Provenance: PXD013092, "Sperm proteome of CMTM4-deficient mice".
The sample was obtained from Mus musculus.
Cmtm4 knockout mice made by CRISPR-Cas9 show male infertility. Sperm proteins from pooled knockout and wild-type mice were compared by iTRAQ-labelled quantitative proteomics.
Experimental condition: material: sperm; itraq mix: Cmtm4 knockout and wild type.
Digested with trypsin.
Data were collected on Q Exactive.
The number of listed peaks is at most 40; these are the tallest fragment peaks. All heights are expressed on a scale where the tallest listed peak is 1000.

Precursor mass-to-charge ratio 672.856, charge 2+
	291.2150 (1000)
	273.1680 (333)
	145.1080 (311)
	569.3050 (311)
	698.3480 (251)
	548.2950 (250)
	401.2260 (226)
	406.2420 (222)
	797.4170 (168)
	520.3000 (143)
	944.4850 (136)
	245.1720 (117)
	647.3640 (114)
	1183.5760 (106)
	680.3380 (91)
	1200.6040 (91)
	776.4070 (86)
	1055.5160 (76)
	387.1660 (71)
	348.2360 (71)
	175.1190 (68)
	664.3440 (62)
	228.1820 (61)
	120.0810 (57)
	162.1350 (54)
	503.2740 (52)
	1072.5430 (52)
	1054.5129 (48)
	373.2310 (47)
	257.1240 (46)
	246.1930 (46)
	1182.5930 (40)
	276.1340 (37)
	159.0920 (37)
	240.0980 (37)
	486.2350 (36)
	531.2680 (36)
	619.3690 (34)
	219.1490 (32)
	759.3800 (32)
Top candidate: (itraq4)-QQFVEYDK(itraq4) [high]
Modified residues: an iTRAQ 4-plex tag on the N-terminus and an iTRAQ 4-plex tag on K8
Chemical formula: C56[13C]6H93N13[15N]2O18
Monoisotopic mass: 1343.6965 Da
Intensity explained: 82%
Protein match: Reticulocalbin-2 (Rcn2, Q8BP92)
Protein's organism: Mus musculus
Residues the ladder does not order: none
Identified fragments:
	291.2150 (1000) y1
	273.1680 (333) b1
	145.1080 (311) intact tag
	569.3050 (311) y3
	698.3480 (251) y4
	548.2950 (250) b3
	401.2260 (226) b2
	406.2420 (222) y2
	797.4170 (168) y5
	520.3000 (143) a3
	944.4850 (136) y6
	245.1720 (117) a1
	647.3640 (114) b4
	1183.5760 (106) none
	680.3380 (91) y4-H2O
	1200.6040 (91) none
	776.4070 (86) b5
	1055.5160 (76) y7-NH3
	387.1660 (71) none
	348.2360 (71) none
	175.1190 (68) none
	664.3440 (62) precursor-NH3++
	228.1820 (61) none
	120.0810 (57) imm. F
	162.1350 (54) none
	503.2740 (52) none
	1072.5430 (52) y7
	1054.5129 (48) none
	373.2310 (47) a2
	257.1240 (46) none
	246.1930 (46) none
	1182.5930 (40) none
	276.1340 (37) int QF
	159.0920 (37) none
	240.0980 (37) none
	486.2350 (36) none
	531.2680 (36) b3-NH3
	619.3690 (34) a4
	219.1490 (32) none
	759.3800 (32) b5-NH3